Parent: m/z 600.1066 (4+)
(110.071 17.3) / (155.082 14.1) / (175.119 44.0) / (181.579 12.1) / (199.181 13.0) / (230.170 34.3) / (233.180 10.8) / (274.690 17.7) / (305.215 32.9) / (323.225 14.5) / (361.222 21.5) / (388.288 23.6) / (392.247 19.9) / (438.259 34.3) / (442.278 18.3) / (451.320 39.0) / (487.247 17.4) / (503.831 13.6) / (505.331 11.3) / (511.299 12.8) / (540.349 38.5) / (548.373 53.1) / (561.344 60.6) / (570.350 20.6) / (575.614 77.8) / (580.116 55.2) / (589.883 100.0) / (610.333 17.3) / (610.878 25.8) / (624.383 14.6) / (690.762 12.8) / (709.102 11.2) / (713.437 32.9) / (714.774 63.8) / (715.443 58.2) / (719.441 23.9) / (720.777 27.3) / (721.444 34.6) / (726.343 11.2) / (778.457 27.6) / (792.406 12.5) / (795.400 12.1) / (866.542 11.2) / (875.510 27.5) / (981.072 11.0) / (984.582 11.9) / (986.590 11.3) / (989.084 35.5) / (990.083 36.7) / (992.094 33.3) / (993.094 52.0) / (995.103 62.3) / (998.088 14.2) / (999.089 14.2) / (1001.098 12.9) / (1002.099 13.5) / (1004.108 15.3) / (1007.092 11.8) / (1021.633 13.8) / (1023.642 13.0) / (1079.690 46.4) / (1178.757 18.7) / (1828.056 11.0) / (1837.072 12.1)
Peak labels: 175.119 -> y1 +R, 1079.690 -> y6, 540.349 -> y6++, 1178.757 -> y7 +V, 589.883 -> y7++, 392.247 -> b1 +(tmtpro)-S, 505.331 -> b2 +I, 610.333 -> b5++ +K(tmtpro)S(ph)D, 866.542 -> y4-NH3, 503.831 -> b4-H3PO4++, 561.344 -> b5-H3PO4++, 610.878 -> b6-H3PO4++, 575.614 -> precursor-H3PO4++++, 305.215 -> tag ion
Best match: (tmtpro)-SIK(tmtpro)S(ph)DVPVYLK(tmtpro)R [confident]
Modifications: a TMTpro tag on the N-terminus, a TMTpro tag on K3, phosphorylation on S4 and a TMTpro tag on K11
Formula: C88[13C]21H185N20[15N]6O30P
Precursor error: -1.7 ppm
Share of listed intensity explained: 30%

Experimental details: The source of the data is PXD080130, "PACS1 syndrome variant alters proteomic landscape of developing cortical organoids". This one is from Homo sapiens. Digestion: trypsin. Fragment spectra were generated by HCD and measured on Orbitrap Fusion Lumos.